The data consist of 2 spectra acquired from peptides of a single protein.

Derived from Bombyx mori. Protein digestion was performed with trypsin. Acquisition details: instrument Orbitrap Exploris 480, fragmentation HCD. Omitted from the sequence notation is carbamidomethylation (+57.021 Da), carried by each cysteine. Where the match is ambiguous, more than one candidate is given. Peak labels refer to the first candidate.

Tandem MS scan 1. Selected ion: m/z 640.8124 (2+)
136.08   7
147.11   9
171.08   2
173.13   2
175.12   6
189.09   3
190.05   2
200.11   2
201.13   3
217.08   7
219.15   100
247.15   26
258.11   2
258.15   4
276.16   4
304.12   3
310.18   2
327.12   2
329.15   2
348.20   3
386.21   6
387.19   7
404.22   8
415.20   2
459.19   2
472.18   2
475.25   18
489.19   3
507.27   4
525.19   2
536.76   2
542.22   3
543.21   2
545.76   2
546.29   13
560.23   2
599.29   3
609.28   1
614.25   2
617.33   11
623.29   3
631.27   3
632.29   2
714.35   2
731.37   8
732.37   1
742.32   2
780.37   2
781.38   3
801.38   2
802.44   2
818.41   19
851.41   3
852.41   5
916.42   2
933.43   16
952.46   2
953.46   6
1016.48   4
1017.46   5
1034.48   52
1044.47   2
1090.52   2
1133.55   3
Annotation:
a2 219.15
y10 1034.48
b2 247.15
y8 818.41
y4 475.25
y9 933.43
y5 546.29
y6 617.33
y1 147.11
y3 404.22
y7 731.37
y3-17 387.19
int TD 217.08
y3-18 386.21
y10-17 1017.46
y2 276.16
y2-18 258.15
y10-18 1016.48
y11 1133.55
int VT 201.13
int TD-28 189.09
b3 348.20
int TDS 304.12
int VT-28 173.13
int QE 258.11
int AQE 329.15
int AQ 200.11
y7-17 714.35
y8-17 801.38
Proposed sequence: FVTDSNAAAQEK (99%)

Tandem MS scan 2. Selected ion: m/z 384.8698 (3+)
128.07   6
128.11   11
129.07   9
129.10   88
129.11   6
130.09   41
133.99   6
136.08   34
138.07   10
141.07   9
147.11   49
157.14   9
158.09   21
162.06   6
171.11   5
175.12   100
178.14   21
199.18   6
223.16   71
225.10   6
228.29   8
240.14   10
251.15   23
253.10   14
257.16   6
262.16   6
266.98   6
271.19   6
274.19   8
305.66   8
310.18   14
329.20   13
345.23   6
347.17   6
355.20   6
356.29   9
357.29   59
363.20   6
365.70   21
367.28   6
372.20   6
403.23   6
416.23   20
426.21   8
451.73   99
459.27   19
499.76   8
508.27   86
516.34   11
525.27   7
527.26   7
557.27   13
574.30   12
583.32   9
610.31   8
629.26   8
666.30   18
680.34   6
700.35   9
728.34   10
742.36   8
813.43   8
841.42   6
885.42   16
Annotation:
y1 175.12
y8^2 451.73
y9^2 508.27
a2 223.16
b2 251.15
y6^2 365.70
y1-17 158.09
y4 459.27
y8-17 885.42
y5-17 557.27
y5 574.30
y9-17^2 499.76
y2 274.19
y2-17 257.16
y3 345.23
imm R 129.11
int IG 171.11
Proposed sequence: HIGDRDNAVR (99%)

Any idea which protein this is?
TOG domain-containing protein (A0A8R2C6M2).